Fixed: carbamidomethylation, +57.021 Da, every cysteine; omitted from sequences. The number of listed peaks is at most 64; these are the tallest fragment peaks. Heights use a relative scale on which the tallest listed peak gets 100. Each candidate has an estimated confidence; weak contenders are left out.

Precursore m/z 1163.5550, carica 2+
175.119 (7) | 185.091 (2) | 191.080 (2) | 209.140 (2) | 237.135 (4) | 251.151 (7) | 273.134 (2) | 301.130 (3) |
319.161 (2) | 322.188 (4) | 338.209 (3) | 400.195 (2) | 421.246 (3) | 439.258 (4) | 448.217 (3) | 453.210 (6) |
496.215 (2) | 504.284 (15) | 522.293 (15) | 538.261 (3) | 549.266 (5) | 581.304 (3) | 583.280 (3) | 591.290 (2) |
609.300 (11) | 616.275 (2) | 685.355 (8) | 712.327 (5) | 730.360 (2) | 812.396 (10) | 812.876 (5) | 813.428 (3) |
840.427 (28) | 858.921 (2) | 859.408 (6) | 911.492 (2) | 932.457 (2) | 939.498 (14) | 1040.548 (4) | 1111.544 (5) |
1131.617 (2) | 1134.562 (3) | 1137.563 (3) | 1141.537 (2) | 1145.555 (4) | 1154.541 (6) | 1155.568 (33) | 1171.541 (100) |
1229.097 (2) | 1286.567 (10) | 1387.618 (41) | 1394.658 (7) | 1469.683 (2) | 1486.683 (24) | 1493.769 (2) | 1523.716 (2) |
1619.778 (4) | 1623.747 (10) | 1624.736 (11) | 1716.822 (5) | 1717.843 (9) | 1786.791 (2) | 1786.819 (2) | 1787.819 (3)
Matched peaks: [(175.119, "y1 +R"), (448.217, "y4 +GSE"), (549.266, "y5 +T"), (712.327, "y6 +Y"), (859.408, "y7 +F"), (1171.541, "y10 +PNT"), (1286.567, "y11 +D"), (1387.618, "y12 +T"), (1486.683, "y13 +V"), (1623.747, "y14 +H"), (1786.791, "y15 +Y"), (338.209, "b3 +(-17.03)-QLL"), (439.258, "b4 +T"), (840.427, "b7 +TYH"), (939.498, "b8 +V"), (1040.548, "b9 +T"), (1155.568, "b10 +D"), (421.246, "b4-18"), (522.293, "b5-18"), (685.355, "b6-18"), (1137.563, "b10-18"), (1154.541, "precursor-18^2+"), (209.140, "int. HV-28"), (237.135, "int. HV"), (273.134, "int. YH-28"), (301.130, "int. YH"), (453.210, "int. HVTD")]
Peptide candidates: {"(-17.03)-QLLTTYHVTDPNTFYTGSER": "99%"}
Modifications: cyclisation to pyroglutamate on the N-terminus
Calculated mass: 2325.0913 Da
Error: +1.8 ppm
Cleavages seen: 13 of 19
Protein match: UPF0182 protein SRIMR7_13485 (SRIMR7_13485, A0ABY3YYN7)
Species: Streptomyces rimosus
Order taken from the database: Q1-L3, P11-T13, G17-E19

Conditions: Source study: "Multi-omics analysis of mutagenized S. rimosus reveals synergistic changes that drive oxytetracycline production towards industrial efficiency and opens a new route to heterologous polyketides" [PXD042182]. Sample origin: Streptomyces rimosus subsp. rimosus. Conditions of this sample: material: cells. The peptides result from digestion with trypsin. Instrument: Q Exactive HF. Charge deconvolution was applied to those fragments whose charge was readable.